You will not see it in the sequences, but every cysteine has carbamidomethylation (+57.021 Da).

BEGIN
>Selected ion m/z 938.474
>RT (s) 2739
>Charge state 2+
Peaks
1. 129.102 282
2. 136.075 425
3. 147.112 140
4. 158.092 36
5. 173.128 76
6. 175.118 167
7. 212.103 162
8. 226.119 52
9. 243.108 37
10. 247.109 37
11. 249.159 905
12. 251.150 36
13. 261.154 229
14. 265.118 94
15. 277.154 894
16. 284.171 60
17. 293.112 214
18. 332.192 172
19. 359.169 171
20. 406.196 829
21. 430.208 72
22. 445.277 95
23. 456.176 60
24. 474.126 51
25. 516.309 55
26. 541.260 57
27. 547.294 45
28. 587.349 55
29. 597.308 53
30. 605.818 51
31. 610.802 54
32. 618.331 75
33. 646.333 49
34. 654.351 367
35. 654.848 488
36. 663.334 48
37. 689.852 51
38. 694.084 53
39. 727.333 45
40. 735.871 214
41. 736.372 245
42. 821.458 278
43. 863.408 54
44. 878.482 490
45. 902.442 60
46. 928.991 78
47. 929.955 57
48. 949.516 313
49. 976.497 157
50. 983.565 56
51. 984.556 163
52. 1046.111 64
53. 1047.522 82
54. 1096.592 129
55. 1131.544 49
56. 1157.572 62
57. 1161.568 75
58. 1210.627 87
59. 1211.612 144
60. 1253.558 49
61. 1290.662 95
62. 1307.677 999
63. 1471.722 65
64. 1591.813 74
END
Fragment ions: 147.112 = y1 +K, 261.154 = y2 +N, 332.192 = y3 +A, 445.277 = y4 +L, 516.309 = y5 +A, 587.349 = y6 +A, 821.458 = y8 +PH, 878.482 = y9 +G, 949.516 = y10 +A, 1096.592 = y11 +F, 1210.627 = y12 +N, 605.818 = y12++, 1307.677 = y13 +P, 654.351 = y13++, 735.871 = y14++ +Y, 277.154 = b2 +LY, 406.196 = b3 +Q(+0.98), 129.102 = y1-H2O, 597.308 = y12-NH3++, 1290.662 = y13-NH3, 249.159 = a2, 929.955 = precursor-NH3++, 212.103 = internal PN, 226.119 = internal AGP, 265.118 = internal YQ(+0.98)-CO, 293.112 = internal YQ(+0.98), 359.169 = internal PNF, 430.208 = internal PNFA, 456.176 = internal YQ(+0.98)Y, 136.075 = imm(Y), 654.848 = y13++ isotope, 736.372 = y14++ isotope
Peptide: LYQ(+0.98)YPNFAGPHAALANK
Confidence: 99%
Alternatives: none in contention
Modified residues: deamidation on Q3
Theoretical neutral mass: 1874.9315 Da
Explained intensity: 80%
Cleavages seen: 14 of 16
Species: Homo sapiens
Measured neutral mass: 1874.933 Da

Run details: The sample derives from Homo sapiens. The sample: run type: fraction series; strain: HEK293; material: cells; dose: 1 mg peptide; fraction: 06. Proteolysis: trypsin. Ion dissociation was performed by HCD.